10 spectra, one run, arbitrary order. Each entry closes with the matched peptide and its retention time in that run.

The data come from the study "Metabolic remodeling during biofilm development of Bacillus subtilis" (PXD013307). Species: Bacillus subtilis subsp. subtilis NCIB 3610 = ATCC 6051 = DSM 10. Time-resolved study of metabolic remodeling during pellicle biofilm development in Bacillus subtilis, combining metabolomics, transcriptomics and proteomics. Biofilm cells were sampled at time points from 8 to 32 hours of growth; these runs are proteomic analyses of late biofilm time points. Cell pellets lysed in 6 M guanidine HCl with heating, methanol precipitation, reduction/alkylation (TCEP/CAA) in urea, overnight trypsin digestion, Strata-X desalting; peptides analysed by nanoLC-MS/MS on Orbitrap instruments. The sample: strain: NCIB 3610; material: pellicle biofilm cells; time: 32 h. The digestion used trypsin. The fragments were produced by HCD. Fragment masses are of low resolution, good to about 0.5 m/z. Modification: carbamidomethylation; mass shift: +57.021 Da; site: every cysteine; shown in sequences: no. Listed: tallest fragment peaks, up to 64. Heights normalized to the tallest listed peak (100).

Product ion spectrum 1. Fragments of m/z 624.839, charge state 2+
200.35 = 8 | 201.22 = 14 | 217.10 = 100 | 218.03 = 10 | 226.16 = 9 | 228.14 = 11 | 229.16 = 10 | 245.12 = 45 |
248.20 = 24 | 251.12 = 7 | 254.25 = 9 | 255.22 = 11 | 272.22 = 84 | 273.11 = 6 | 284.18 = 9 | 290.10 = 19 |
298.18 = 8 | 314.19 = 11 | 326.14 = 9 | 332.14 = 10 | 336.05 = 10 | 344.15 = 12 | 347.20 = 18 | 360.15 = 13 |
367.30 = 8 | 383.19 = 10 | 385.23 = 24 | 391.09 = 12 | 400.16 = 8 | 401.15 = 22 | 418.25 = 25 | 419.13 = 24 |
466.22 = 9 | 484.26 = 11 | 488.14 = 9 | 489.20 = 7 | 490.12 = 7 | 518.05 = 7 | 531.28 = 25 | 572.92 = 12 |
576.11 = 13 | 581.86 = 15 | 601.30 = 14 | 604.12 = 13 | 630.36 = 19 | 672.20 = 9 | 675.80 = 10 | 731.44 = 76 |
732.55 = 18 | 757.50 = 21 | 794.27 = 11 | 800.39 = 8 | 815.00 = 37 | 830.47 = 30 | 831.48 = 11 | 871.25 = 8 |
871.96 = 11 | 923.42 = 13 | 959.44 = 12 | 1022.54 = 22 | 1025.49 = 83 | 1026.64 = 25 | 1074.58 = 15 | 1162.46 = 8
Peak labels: y2 +TK (248.20), y3 +V (347.20), y4 +A (418.25), y5 +I (531.28), y6 +V (630.36), y7 +T (731.44), y8 +V (830.47), y9 +E (959.44), y10 +D (1074.58), b3 +SSD (290.10), b4 +E (419.13), b5 +V (518.05), y4-H2O (400.16), b4-H2O (401.15), b6-H2O (601.30), a4 (391.09), y7 M+1 (732.55)
ID: SSDEVTVIAVTK
Conf.: 0.99
Eluted at 34.1 min

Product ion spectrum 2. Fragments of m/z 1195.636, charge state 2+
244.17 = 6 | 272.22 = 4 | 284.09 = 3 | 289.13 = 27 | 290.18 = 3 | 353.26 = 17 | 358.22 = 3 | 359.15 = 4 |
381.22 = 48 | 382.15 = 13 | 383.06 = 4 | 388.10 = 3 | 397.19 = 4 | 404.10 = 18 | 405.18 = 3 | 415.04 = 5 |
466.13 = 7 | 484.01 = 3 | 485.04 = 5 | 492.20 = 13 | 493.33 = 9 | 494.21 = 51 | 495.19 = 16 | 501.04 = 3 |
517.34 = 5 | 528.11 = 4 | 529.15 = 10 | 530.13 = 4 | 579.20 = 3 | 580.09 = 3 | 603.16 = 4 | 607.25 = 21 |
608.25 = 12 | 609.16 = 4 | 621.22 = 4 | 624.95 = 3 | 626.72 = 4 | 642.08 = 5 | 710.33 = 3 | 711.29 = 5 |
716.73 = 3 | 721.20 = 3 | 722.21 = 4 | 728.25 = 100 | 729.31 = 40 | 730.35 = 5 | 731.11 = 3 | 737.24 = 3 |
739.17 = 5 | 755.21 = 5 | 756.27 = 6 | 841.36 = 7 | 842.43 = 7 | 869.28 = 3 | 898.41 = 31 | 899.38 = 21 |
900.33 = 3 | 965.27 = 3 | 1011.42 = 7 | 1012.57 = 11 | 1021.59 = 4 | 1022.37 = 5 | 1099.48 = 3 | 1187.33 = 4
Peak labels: y2 +NR (289.13), y3 +D (404.10), y4 +I (517.34), y6 +PN (728.25), y7 +L (841.36), y8 +G (898.41), y9 +L (1011.42), b4 (381.22), b5 +L (494.21), b6 +I (607.25), b10 (1021.59), y6-H2O (710.33), y6-NH3 (711.29), a5 (466.13), b4 M+1 (382.15), y3 M+1 (405.18), b5 M+1 (495.19), y6 M+1 (729.31), y8 M+1 (899.38)
ID: (-17.03)-QGIVLIDQNGNPFLGLPNIDNR
Conf.: 0.90
Eluted at 67.6 min

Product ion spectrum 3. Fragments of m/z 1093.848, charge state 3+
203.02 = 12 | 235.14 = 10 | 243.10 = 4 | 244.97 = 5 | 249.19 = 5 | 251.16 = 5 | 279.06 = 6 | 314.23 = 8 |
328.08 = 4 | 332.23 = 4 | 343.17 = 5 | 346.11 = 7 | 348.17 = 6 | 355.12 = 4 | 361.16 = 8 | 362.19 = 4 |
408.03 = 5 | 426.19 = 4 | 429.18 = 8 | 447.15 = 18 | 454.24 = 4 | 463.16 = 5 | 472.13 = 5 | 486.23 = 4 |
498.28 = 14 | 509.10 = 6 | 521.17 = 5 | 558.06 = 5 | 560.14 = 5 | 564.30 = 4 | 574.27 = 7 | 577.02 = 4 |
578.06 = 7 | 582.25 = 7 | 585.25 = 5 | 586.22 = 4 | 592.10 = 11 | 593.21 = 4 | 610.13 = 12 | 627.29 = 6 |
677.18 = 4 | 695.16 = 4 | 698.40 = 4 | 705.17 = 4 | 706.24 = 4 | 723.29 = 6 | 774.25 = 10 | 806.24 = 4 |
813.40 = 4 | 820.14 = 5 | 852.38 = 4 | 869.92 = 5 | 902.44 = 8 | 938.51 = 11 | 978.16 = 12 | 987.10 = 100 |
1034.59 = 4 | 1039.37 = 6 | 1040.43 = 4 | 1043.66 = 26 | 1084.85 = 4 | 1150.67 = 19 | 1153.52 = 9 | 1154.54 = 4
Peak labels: y3 +SVR (361.16), y4 +H (498.28), y5 +E (627.29), y6 +F (774.25), y7 +Q (902.44), y9 +NH (1153.52), y13++ (813.40), y14++ +I (869.92), y15++ +H (938.51), y16++ +P (987.10), y17++ +L (1043.66), y19++ +DV (1150.67), b2 +TT (203.02), b3 +E (332.23), b4 +D (447.15), b5 +Y (610.13), b6 +I (723.29), b7 +E (852.38), y3-H2O (343.17), y16-H2O++ (978.16), b4-H2O (429.18), b5-H2O (592.10), a5 (582.25), b5-H2O M+1 (593.21), y9 M+1 (1154.54)
ID: TTEDYIEQDVLPHIDDIENHQFEHSVR
Conf.: 0.99
Eluted at 47.5 min

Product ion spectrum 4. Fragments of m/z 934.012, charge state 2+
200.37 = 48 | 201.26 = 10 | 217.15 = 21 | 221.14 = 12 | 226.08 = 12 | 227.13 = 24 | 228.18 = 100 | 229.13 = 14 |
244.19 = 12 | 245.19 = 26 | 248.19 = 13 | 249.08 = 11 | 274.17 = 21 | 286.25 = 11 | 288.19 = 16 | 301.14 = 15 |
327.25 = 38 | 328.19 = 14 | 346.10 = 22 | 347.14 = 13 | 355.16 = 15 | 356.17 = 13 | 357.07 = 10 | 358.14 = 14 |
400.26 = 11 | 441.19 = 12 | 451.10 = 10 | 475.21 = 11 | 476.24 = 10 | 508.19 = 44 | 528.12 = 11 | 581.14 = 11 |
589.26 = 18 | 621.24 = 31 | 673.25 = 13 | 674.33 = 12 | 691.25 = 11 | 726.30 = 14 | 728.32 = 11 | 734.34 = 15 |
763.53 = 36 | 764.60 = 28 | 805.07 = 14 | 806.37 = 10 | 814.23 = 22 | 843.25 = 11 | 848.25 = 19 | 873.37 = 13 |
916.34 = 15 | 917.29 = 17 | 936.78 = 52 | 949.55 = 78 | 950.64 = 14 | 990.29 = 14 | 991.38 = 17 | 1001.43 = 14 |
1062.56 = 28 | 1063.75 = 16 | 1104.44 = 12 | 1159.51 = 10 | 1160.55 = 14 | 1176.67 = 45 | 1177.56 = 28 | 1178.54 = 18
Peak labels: y2 +LR (288.19), y3 +Y (451.10), y4 +G (508.19), y5 +L (621.24), y6 +I (734.34), y8 +TN (949.55), y8++ (475.21), y9 +I (1062.56), y10 +N (1176.67), b2 +NI (228.18), b3 +V (327.25), b4 +N (441.19), b5 +S (528.12), b6 +Y (691.25), b6-H2O (673.25), b9-H2O (1001.43), a2 (200.37), y8 M+1 (950.64), y9 M+1 (1063.75), y10 M+1 (1177.56)
ID: NIVNSYNITNILGYLR
Conf.: 0.99
Eluted at 64.3 min

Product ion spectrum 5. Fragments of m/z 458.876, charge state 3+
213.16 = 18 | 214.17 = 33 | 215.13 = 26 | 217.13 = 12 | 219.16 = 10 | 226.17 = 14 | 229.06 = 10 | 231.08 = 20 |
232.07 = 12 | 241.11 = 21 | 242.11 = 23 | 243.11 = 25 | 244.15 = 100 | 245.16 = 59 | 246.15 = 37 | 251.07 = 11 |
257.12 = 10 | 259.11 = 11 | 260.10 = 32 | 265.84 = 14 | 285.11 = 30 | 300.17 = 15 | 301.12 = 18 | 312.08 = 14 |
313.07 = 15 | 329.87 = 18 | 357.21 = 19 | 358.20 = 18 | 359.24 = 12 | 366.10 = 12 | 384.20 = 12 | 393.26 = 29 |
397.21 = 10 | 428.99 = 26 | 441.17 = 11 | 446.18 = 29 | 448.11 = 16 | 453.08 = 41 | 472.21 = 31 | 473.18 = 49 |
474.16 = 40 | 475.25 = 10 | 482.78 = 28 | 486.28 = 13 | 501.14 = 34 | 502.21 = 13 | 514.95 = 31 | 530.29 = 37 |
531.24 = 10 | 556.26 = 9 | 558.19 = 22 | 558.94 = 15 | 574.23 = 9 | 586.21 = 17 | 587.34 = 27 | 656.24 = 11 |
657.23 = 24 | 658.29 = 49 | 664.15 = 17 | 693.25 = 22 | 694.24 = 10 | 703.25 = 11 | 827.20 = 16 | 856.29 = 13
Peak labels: y2 +VK (246.15), y3 +F (393.26), y4 +H (530.29), y4++ (265.84), y6++ +YY (428.99), y7++ +D (486.28), y8++ +G (514.95), y9++ +S (558.19), b2-H2O (242.11), b2-NH3 (243.11), b2 or b5++ (260.10), p-H2O+++ (453.08), y4 M+1 (531.24)
ID: QMSGDYYHFVK
Conf.: 0.99
Eluted at 30.9 min

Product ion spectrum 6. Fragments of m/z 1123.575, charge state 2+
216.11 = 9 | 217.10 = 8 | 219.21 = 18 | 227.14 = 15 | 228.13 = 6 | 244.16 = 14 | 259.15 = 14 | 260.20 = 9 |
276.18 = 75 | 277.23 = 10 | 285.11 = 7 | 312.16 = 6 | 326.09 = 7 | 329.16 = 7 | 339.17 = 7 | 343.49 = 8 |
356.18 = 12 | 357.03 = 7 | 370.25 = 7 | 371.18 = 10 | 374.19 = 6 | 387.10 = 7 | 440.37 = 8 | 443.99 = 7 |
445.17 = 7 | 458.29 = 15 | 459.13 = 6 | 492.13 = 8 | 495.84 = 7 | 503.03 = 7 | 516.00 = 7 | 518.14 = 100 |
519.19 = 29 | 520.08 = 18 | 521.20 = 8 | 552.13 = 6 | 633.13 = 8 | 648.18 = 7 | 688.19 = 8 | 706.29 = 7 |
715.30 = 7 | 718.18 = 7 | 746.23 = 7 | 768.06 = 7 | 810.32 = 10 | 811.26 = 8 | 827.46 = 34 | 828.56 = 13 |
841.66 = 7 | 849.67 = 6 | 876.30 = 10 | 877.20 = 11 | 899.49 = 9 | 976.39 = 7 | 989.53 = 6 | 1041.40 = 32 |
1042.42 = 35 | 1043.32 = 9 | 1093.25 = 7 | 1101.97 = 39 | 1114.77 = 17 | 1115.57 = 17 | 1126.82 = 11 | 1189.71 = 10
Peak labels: y2 +TR (276.18), y4 +LE (518.14), y5 +D (633.13), y7 +PP (827.46), y9 +IT (1041.40), b2 +SR (244.16), b5 +FEW (706.29), b7 +GL (876.30), b8 +I (989.53), y2-NH3 (259.15), y3-H2O (387.10), y7-NH3 (810.32), b2-NH3 (227.14), b3-NH3 (374.19), b4-NH3 (503.03), b5-H2O (688.19), b6-NH3 (746.23), a2 (216.11), a4 (492.13), p-H2O++ (1114.77), y4 M+1 (519.19), y7 M+1 (828.56)
ID: SRFEWGLITDITPPDLETR
Conf.: 0.99
Eluted at 57.4 min

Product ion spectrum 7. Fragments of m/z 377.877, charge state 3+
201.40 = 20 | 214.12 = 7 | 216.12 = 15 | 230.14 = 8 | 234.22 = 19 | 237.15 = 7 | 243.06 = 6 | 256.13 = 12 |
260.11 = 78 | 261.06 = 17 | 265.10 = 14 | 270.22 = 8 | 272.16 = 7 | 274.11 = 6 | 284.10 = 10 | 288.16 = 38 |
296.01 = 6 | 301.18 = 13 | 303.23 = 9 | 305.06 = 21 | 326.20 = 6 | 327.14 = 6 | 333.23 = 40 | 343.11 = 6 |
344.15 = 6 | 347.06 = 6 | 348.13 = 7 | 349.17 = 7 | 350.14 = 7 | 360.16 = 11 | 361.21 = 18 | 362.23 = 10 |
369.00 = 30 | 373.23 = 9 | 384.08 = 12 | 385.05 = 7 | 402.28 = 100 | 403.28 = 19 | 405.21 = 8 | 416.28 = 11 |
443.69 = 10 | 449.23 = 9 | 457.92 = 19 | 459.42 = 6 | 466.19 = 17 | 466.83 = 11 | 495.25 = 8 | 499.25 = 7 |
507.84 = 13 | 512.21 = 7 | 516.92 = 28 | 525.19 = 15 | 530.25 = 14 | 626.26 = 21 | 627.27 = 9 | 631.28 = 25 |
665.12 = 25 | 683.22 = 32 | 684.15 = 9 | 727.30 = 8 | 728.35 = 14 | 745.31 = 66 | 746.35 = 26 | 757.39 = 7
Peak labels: y2 +SK (234.22), y3 +A (305.06), y4 +P (402.28), y5 +K (530.25), y6 +T (631.28), y7 +N (745.31), y7++ (373.23), y8++ +W (466.19), y9++ +T (516.92), y4 M+1 (403.28), y7 M+1 (746.35)
ID: VTWNTKPASK
Conf.: 0.99
Eluted at 20.0 min

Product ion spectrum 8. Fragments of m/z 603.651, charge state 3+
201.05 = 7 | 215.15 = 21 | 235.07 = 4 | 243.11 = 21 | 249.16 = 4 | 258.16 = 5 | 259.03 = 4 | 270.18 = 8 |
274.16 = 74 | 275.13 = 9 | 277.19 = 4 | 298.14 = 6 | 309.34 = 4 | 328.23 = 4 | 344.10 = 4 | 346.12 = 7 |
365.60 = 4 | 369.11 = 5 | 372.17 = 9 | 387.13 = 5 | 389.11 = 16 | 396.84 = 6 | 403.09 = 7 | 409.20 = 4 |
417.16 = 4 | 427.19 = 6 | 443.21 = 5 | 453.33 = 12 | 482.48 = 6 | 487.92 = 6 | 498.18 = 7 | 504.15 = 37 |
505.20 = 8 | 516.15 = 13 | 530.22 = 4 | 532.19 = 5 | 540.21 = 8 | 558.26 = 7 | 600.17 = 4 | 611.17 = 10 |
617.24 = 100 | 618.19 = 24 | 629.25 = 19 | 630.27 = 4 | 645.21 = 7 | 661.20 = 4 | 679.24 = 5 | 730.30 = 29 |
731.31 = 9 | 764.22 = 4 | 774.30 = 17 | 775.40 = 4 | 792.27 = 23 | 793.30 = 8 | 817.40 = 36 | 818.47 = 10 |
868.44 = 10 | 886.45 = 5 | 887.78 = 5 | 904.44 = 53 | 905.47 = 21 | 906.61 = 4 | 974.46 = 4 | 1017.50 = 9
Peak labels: y2 +VR (274.16), y3 +D (389.11), y4 +D (504.15), y5 +I (617.24), y6 +I (730.30), y7 +S (817.40), y7++ (409.20), y8 +S (904.44), y9 +L (1017.50), b2 +IE (243.11), b3 +E (372.17), b5 +SV (558.26), b6 +A (629.25), b7 +Y (792.27), b8++ +L (453.33), y8-H2O (886.45), b6-H2O (611.17), b7-H2O (774.30), b9-H2O (974.46), a2 (215.15), a3 (344.10), a5 (530.22), y4 M+1 (505.20), y5 M+1 (618.19), b6 M+1 (630.27), y6 M+1 (731.31), b7-H2O M+1 (775.40), b7 M+1 (793.30), y7 M+1 (818.47)
ID: IEESVAYLSSIIDDVR
Conf.: 0.99
Eluted at 59.2 min

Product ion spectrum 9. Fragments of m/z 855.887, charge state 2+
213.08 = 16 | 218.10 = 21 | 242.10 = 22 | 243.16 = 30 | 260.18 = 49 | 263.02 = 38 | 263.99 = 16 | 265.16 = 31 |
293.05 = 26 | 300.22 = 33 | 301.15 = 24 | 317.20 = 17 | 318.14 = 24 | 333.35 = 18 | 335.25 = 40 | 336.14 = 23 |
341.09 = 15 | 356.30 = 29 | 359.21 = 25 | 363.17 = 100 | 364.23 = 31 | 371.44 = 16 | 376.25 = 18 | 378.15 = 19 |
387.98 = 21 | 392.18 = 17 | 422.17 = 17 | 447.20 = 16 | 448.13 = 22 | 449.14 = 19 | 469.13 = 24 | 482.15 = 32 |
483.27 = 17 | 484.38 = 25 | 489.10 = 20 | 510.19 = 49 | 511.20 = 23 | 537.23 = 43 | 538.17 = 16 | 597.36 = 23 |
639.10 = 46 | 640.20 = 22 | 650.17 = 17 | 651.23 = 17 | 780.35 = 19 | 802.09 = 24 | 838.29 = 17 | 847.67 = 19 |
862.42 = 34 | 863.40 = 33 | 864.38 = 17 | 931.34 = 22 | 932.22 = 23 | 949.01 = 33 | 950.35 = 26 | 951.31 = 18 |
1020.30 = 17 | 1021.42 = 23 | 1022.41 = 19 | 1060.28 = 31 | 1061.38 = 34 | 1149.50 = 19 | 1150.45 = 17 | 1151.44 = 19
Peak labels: y2 +LK (260.18), y3 +V (359.21), y5 +YE (651.23), y6 +E (780.35), y8++ +YE (537.23), b3 +(-17.03)-QNH (363.17), b4 +F (510.19), b5 +E (639.10), b6 +Y (802.09), b7 +E (931.34), b8 +E (1060.28), y2-H2O (242.10), a3 (335.25), a4 (482.15), b3 M+1 (364.23), b5 M+1 (640.20)
ID: (-17.03)-QNHFEYEEYEVLK
Conf.: 0.99
Eluted at 41.9 min

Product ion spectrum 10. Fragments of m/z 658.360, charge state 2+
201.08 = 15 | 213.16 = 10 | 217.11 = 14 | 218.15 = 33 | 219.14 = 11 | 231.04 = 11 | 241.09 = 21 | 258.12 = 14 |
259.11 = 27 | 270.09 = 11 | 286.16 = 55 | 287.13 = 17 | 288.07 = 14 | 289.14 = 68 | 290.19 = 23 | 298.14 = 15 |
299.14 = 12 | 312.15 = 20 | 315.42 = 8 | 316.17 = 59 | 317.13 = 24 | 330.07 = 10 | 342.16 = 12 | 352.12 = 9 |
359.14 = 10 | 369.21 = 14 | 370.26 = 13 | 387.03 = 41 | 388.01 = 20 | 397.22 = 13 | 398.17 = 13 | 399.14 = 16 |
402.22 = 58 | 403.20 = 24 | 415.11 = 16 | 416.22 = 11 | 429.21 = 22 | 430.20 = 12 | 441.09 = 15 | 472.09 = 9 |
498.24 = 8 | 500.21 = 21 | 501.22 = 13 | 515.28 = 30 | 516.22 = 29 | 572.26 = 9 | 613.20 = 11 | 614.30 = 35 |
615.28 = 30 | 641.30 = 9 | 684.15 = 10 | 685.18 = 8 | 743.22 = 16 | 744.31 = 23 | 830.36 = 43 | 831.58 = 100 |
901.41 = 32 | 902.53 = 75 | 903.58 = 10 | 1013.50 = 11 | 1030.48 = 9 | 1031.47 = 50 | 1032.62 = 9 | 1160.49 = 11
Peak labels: y2 +AK (218.15), y3 +A (289.14), y4 +I (402.22), y5 +I (515.28), y6 +V (614.30), y7 +E (743.22), y8 +S (830.36), y9 +A (901.41), y10 +E (1030.48), b3 +VGE (286.16), b4 +E (415.11), y2-NH3 (201.08), y5-NH3 (498.24), y10-NH3 (1013.50), b4-H2O (397.22), b7-H2O (684.15), a3 (258.12)
ID: VGEEASEVIIAAK
Conf.: 0.99
Eluted at 34.4 min